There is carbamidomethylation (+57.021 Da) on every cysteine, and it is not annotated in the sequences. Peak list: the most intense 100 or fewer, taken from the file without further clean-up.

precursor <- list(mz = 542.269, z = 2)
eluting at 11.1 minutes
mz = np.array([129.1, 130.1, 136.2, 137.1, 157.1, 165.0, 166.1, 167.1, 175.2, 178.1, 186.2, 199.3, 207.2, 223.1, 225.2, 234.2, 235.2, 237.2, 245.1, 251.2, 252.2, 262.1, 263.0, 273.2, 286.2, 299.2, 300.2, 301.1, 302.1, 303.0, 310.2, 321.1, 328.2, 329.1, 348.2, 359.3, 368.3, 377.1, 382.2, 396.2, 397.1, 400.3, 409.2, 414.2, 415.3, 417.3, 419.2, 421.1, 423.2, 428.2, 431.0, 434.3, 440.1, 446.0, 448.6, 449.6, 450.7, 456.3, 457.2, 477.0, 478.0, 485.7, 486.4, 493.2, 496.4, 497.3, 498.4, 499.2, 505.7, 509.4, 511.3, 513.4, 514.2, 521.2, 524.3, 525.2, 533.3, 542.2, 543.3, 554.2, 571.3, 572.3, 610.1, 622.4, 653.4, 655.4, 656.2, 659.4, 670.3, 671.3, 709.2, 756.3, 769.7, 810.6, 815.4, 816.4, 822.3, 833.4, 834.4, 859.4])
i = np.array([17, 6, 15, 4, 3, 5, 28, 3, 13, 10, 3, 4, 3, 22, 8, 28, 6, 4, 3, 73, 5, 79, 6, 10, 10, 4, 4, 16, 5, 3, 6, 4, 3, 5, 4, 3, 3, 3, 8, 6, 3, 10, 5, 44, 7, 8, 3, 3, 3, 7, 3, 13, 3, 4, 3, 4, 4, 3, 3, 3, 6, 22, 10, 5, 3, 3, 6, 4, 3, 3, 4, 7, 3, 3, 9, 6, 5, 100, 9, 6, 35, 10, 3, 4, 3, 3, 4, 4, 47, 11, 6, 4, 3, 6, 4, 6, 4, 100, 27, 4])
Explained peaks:
833.4 y7
262.1 y2
251.2 b2
670.3 y6
414.2 b3
571.3 y5
834.4 y7 iso1
223.1 a2
485.7 y8^2+
136.2 Imm-Y
434.3 y4
175.2 y1
671.3 y6 iso1
286.2 y5^2+
572.3 y5 iso1
415.3 b3 iso1
513.4 b4
816.4 y7-NH3
396.2 b3-H2O
822.3 b7
245.1 y2-NH3
514.2 b4 iso1
157.1 y1-H2O
Suggested sequence: LHYVHGDSR
Confidence: 0.99
Also possible: none found
PTMs: none
Chemical formula: C47H70N16O14
Calculated mass: 1082.5257 Da
Cleavages seen: 7 of 8
Source protein: Leucine-rich repeat-containing protein 14 (LRRC14, Q15048)
Location: 255-263
Protein's organism: Homo sapiens
Neutral mass: 1082.523 Da

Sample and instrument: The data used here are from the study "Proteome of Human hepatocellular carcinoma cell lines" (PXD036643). Material from Homo sapiens was analysed. Cells lysed in T-PER with sonication, FASP trypsin digestion, high-pH reversed-phase tip fractionation into six fractions; nanoLC C18 80-min gradient on Orbitrap Fusion Lumos, DDA with HCD and ion-trap MS2. The sample: run type: fraction series; strain: HCCLM3; material: cultured cells; health: hepatocellular carcinoma; medium: DMEM with 10% fetal bovine serum; extract: whole-cell lysate tryptic peptides, high-pH reversed-phase fractionated; fraction: 2. The proteins underwent trypsin digestion. The data were collected using HCD fragmentation. Low-resolution MS/MS; allow 0.5 m/z on fragment masses.